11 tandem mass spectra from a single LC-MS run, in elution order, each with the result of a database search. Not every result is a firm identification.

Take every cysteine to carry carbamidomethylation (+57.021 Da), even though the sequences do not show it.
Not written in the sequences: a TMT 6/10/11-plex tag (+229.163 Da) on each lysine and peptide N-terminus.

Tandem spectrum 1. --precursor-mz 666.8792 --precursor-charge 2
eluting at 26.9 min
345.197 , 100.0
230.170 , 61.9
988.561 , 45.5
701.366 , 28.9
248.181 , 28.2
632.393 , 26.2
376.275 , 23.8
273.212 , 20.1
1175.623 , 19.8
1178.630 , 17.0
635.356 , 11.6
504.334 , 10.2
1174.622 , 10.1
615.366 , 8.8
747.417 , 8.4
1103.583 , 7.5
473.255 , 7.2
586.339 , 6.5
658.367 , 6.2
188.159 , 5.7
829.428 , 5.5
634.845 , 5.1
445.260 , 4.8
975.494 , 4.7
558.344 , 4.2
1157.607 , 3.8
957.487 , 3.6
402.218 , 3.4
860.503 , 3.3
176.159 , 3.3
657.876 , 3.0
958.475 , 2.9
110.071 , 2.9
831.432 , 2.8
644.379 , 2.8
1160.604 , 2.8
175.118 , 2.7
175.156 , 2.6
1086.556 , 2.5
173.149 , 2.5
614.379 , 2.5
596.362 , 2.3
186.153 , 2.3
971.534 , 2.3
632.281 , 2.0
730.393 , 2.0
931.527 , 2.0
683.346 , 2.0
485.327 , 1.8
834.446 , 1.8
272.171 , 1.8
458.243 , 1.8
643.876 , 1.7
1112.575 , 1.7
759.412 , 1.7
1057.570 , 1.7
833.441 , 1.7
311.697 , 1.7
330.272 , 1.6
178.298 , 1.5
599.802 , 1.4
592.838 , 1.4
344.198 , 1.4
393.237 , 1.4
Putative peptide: N[+0.9840]GALDQQK (99%)
Formula: C51[13C]8H99N13[15N]2O19 | Cleavages seen: 7 of 7 | Neutral mass: 1331.744 Da | Residues the ladder does not order: none
Assigned peaks: 230.170 tag ion; 345.197 b1; 376.275 y1; 402.218 b2; 445.260 a3; 473.255 b3; 504.334 y2; 558.344 a4; 586.339 b4; 614.379 y3-H2O; 615.366 y3-NH3; 632.393 y3; 657.876 precursor-H2O^2; 658.367 precursor-NH3^2; 701.366 b5; 730.393 y4-NH3; 747.417 y4; 829.428 b6; 860.503 y5; 957.487 b7; 971.534 y7-NH3; 988.561 y7

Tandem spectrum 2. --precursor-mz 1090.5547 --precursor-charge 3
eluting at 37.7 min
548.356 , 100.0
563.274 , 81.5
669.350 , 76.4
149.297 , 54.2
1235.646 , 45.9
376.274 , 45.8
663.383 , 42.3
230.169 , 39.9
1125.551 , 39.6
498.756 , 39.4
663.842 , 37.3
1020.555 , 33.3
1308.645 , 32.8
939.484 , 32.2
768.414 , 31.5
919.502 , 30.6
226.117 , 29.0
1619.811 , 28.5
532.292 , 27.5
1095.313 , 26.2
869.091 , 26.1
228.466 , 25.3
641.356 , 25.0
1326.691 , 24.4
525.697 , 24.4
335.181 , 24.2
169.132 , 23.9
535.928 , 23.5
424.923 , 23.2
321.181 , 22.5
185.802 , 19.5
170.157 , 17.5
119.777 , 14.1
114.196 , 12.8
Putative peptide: TSNHVGNGEISPVEPQGTSGATQQDTAK with an M+1 precursor (90%)
Formula: C130[13C]8H224N38[15N]2O51 | Cleavages seen: 12 of 27 | Neutral mass: 3268.642 Da (M+1 peak) | Residues the ladder does not order: T1-N3, G6-N7, I10-T18, S19-A21, T26-A27
Assigned peaks: 226.117 internal-PQ; 230.169 tag ion; 335.181 b4^2; 376.274 y1; 498.756 b8^2; 532.292 b3; 548.356 y3; 563.274 b9^2; 641.356 a4; 663.383 y4; 669.350 b4; 768.414 b5; 919.502 y6; 939.484 b7; 1020.555 y7; 1125.551 b9; 1235.646 y10; 1308.645 b11-NH3

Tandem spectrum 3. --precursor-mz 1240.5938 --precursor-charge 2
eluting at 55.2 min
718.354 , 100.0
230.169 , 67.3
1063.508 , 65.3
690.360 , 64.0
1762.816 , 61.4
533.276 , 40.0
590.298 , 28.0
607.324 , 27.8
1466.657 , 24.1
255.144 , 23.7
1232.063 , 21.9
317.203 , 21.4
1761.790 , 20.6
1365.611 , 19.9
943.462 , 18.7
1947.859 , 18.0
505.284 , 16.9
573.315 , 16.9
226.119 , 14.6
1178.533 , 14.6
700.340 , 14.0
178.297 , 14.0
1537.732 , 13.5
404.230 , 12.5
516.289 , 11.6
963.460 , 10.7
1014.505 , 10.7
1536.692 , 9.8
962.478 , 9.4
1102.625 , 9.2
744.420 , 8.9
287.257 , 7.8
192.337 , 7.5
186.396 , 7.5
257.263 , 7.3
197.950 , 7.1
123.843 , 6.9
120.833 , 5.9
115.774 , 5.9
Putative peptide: SSEGQPQATWDTGASSSGPFPR with an M+1 precursor (99%)
Formula: C103[13C]4H160N29[15N]O38 | Cleavages seen: 12 of 21 | Neutral mass: 2479.173 Da (M+1 peak) | Residues the ladder does not order: P6-Q7, T9-W10, G13-S17, P19-R22
Assigned peaks: 226.119 internal-QP; 230.169 tag ion; 255.144 y2-NH3; 317.203 b1; 404.230 b2; 505.284 a3; 516.289 y4; 533.276 b3; 573.315 y5; 590.298 b4; 690.360 a5; 700.340 b5-H2O; 718.354 b5; 943.462 b7; 962.478 y10; 1014.505 b8; 1063.508 y11; 1178.533 y12; 1536.692 y15; 1761.790 y17

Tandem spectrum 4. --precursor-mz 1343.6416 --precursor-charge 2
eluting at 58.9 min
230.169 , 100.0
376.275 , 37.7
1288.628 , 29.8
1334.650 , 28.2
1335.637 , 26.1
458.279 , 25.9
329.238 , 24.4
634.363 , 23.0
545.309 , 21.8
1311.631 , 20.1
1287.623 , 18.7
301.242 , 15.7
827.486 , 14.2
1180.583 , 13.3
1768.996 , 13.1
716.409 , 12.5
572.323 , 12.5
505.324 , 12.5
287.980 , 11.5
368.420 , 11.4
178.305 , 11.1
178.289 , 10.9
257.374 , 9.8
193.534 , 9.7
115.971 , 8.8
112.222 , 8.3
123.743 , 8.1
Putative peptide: VESP[+15.9949]GTYQQDPWAMTDEEK with an M+1 precursor (60%); alternatively VESPGTYQQDPWAM[+15.9949]TDEEK with an M+1 precursor (25%); alternatively other (15%)
Neutral mass: 2685.269 Da (M+1 peak)
Assigned peaks for the leading candidate: 230.169 tag ion; 301.242 a1; 329.238 b1; 376.275 y1; 458.279 b2; 505.324 y2; 545.309 b3; 634.363 y3; 1334.650 precursor-NH3^2; 1335.637 y9

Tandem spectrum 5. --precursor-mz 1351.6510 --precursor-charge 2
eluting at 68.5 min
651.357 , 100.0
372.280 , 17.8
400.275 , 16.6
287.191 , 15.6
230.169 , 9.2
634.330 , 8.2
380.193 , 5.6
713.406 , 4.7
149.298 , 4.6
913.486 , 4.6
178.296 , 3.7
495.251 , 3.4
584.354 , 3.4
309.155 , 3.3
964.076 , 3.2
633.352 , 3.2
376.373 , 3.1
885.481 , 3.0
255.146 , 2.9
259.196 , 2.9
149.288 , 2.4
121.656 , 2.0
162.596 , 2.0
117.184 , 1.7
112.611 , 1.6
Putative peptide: GIPSEAESFTTLSCEPDPPNAPR with an M+1 precursor (90%)
Formula: C113[13C]4H182N29[15N]O41S | Cleavages seen: 6 of 22 | Neutral mass: 2701.287 Da (M+1 peak) | Residues the ladder does not order: P3-S4, A6-E7, S8-D17, P18-R23
Assigned peaks: 230.169 tag ion; 255.146 y2-NH3; 259.196 a1; 287.191 b1; 309.155 internal-PPN; 372.280 a2; 380.193 internal-PPNA; 400.275 b2; 584.354 b4; 634.330 y6-NH3; 651.357 y6; 713.406 b5; 885.481 a7; 913.486 b7

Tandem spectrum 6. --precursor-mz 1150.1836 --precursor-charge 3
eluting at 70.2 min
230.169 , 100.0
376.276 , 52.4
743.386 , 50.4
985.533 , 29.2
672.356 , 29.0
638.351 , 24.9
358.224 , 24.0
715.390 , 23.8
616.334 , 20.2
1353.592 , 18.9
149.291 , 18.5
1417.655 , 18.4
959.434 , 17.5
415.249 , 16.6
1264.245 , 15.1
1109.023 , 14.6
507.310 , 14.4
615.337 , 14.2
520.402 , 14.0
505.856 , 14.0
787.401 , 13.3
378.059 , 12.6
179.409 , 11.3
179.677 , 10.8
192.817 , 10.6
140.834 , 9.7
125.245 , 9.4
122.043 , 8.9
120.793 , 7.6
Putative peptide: QGAEGAPSPNYDDDDDERADDSLFMMK with an M+1 precursor (90%)
Formula: C138[13C]8H221N35[15N]2O55S2 | Cleavages seen: 9 of 26 | Neutral mass: 3447.529 Da (M+1 peak) | Residues the ladder does not order: A3-E4, P7-D21, S22-F24
Assigned peaks: 230.169 tag ion; 358.224 b1; 376.276 y1; 415.249 b2; 507.310 y2; 615.337 b4; 638.351 y3; 672.356 b5; 715.390 a6; 743.386 b6; 985.533 y6

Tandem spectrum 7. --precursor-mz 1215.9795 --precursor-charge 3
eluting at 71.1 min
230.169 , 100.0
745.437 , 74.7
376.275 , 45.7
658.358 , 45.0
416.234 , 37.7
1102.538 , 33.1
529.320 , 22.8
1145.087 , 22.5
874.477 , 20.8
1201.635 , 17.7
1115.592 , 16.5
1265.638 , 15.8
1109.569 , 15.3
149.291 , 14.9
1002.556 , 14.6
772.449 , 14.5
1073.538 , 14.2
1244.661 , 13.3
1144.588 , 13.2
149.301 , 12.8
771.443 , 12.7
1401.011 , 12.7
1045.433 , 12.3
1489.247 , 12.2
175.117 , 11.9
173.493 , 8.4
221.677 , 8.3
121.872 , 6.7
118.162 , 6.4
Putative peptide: GEIEIESDAPMKEQEAAIEIQEPSANK with an M+2 precursor (75%); alternatively GEIEIESDAPMKEQ[+0.9840]EAAIEIQEPSANK with an M+1 precursor (15%)
Neutral mass: 3644.917 Da (M+2 peak)
Assigned peaks for the leading candidate: 230.169 tag ion; 376.275 y1; 416.234 b2; 529.320 b3; 658.358 b4; 745.437 y5; 771.443 b5; 772.449 b5 isotope; 874.477 y6; 1102.538 b8; 1244.661 y9

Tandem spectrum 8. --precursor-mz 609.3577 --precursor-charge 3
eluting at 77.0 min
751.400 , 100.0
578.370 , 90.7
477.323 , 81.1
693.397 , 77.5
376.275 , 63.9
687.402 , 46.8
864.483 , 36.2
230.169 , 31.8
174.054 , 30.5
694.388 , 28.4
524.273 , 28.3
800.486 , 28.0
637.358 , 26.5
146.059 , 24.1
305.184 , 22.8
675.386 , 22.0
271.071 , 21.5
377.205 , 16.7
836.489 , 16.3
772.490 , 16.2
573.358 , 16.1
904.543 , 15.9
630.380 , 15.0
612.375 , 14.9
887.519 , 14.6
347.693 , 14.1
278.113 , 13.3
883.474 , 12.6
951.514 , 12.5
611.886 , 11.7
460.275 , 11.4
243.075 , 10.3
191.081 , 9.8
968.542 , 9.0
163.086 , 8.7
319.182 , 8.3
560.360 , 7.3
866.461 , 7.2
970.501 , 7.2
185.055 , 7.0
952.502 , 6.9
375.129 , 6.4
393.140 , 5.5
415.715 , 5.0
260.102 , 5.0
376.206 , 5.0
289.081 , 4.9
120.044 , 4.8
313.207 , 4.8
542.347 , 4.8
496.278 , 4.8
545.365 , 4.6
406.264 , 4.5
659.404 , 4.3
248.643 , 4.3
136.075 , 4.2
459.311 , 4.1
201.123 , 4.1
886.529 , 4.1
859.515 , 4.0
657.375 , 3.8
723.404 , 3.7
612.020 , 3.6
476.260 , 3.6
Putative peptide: unknown
Neutral mass: 1825.051 Da

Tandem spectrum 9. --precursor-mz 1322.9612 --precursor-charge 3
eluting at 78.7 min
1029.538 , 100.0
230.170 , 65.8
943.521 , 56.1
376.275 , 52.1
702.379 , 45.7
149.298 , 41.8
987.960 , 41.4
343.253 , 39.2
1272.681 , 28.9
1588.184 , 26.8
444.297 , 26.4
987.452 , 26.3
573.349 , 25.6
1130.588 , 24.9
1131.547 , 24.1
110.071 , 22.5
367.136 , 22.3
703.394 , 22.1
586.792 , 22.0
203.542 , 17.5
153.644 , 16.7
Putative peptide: LTEELQTVEN[+0.9840]GYHDNPTLEVM[+15.9949]ETPSEMQEK (70%); alternatively LTEELQTVENGYHDN[+0.9840]PTLEVM[+15.9949]ETPSEMQEK (20%); alternatively other (10%)
Neutral mass: 3965.862 Da
Assigned peaks for the leading candidate: 110.071 imm H; 230.170 tag ion; 343.253 b1; 367.136 internal-HDN; 376.275 y1; 444.297 b2; 573.349 b3; 702.379 b4; 943.521 b6; 987.452 b15^2; 987.960 b15^2 isotope; 1272.681 b9

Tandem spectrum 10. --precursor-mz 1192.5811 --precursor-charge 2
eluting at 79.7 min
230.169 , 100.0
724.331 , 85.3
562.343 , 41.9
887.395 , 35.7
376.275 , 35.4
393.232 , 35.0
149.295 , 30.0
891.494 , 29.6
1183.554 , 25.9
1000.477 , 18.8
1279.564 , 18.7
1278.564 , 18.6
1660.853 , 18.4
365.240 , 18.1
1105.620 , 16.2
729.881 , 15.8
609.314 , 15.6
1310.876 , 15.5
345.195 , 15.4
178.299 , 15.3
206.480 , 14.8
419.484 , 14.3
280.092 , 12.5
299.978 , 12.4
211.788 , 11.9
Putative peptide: YSEDYLYDVDSLEGEK with an M+1 precursor (99%)
Formula: C101[13C]8H161N19[15N]2O38 | Cleavages seen: 9 of 15 | Neutral mass: 2383.148 Da (M+1 peak) | Residues the ladder does not order: S2-E3, Y7-D8, V9-D10, S11-E13, G14-E15
Assigned peaks: 230.169 tag ion; 365.240 a1; 376.275 y1; 393.232 b1; 562.343 y3; 609.314 b3; 724.331 b4; 887.395 b5; 891.494 y6; 1000.477 b6; 1183.554 precursor-NH3^2; 1278.564 b8; 1279.564 b8 isotope

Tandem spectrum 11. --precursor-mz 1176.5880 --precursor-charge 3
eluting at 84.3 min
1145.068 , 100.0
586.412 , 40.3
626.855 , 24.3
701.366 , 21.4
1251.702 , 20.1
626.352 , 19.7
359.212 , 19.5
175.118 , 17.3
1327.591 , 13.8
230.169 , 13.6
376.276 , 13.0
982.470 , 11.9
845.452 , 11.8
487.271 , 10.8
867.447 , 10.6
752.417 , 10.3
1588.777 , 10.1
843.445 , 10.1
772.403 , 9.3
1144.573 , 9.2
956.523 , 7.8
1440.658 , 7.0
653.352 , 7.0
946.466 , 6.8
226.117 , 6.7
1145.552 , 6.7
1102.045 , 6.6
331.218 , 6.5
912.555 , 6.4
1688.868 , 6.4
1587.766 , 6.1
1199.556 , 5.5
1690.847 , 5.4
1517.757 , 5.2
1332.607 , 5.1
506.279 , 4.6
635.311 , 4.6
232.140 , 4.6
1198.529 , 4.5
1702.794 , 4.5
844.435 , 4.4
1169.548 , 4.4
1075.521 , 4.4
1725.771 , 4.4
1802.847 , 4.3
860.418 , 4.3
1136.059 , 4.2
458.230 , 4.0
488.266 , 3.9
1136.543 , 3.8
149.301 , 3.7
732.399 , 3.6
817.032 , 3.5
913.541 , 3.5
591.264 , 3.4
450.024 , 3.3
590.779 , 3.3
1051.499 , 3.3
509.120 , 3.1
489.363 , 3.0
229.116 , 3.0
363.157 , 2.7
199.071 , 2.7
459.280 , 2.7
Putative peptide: EFFVDDSEEIVEGIPQ[+0.9840]PDPNQPKPEGR (75%); alternatively EFFVDDSEEIVEGIPQPDPNQPKPEGR with an M+1 precursor (15%)
Neutral mass: 3526.742 Da
Assigned peaks for the leading candidate: 175.118 y1; 230.169 tag ion; 232.140 y2; 331.218 a1; 359.212 b1; 458.230 y4; 488.266 b2-H2O; 506.279 b2; 626.352 y9^2; 626.855 y9^2 isotope; 653.352 b3; 732.399 y11^2; 752.417 b4; 845.452 y13^2; 867.447 b5; 912.555 y6; 982.470 b6; 1051.499 b7-H2O; 1198.529 b8; 1251.702 y9; 1327.591 b9; 1440.658 b10; 1725.771 b13

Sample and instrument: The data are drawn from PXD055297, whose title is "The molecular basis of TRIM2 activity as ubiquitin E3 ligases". Species listed for the study: Homo sapiens and Mus musculus. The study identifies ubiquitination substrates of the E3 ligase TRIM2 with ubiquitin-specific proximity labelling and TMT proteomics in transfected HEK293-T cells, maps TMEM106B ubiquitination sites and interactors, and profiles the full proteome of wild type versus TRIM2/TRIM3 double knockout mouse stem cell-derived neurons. enzyme=trypsin. Note that fragmentation was by HCD.